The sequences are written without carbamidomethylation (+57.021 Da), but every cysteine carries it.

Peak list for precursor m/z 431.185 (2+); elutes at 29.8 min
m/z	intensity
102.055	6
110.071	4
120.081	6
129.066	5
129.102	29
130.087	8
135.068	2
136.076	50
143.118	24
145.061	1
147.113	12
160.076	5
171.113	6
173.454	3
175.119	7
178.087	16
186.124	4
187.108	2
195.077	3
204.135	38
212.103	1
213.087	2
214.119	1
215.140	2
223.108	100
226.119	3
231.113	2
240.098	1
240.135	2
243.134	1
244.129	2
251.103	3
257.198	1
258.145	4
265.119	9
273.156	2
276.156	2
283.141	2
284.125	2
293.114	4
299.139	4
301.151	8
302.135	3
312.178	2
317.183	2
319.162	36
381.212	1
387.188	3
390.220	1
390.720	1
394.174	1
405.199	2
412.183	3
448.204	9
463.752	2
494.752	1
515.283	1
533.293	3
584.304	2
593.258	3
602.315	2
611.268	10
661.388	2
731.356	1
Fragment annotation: y1 at 147.113, y2 at 204.135, y3 at 319.162, y4 at 448.204, y5 at 611.268, b2 at 251.103, y1-H2O at 129.102, y1-NH3 at 130.087, y2-H2O at 186.124, y2-NH3 at 187.108, y3-H2O at 301.151, y3-NH3 at 302.135, y5-H2O at 593.258, a2 at 223.108, internal YE-CO at 265.119, internal YE at 293.114, E immonium at 102.055, Y immonium at 136.076
Top hit: SYYEN(+0.98)GK (prob. 99%)
Explained intensity: 69%
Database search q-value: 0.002

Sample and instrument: The sample was prepared from Fusobacterium nucleatum subsp. nucleatum ATCC 23726. Experimental condition: strain: ATCC 23726; material: cells; genome: NZ_CP028109.1. The proteins underwent trypsin digestion. Spectra were recorded on Orbitrap Fusion using HCD fragmentation.